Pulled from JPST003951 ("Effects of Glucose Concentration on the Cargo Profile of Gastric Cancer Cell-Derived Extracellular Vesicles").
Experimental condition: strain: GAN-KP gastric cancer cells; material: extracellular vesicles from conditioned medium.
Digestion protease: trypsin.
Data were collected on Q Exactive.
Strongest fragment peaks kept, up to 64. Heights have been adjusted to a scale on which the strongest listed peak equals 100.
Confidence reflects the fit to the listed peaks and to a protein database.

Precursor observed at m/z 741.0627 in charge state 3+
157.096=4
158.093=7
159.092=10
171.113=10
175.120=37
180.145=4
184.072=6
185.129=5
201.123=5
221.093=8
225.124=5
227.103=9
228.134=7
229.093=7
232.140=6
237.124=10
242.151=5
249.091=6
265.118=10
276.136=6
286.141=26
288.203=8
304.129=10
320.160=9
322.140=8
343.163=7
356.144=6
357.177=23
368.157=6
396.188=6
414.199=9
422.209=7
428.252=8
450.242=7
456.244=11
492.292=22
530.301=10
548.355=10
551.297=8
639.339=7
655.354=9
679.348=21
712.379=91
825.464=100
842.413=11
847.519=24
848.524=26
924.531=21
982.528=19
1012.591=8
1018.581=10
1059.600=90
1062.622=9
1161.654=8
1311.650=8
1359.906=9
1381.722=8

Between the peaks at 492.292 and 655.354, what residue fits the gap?
Taking the difference yields 163.062, in agreement with tyrosine (Y), residue mass 163.063.

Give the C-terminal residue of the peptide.
R, that is, arginine.

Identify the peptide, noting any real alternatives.
LGDAVEQGVINNSVLGYFIGR - confident, 99%

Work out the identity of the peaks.
y1+ 175.120; y2+ 232.140; y4+ 492.292; y5+ 655.354; y6+ 712.379; y7+ 825.464; y8+ 924.531; b2+ 171.113; b3+ 286.141; b4+ 357.177; b5+ 456.244; b10+ 982.528; y1-NH3+ 158.093; a5+ 428.252; int GV 157.096; int GY 221.093; int IN 228.134; int NN 229.093; int GDAV 343.163; int VEQG 414.199

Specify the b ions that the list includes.
b2, b3, b4, b5 and b10.

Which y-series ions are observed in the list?
y1, y2, y4, y5, y6, y7 and y8.

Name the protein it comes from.
Glycine--tRNA ligase (Gars1, Q9CZD3), residues 382 to 402.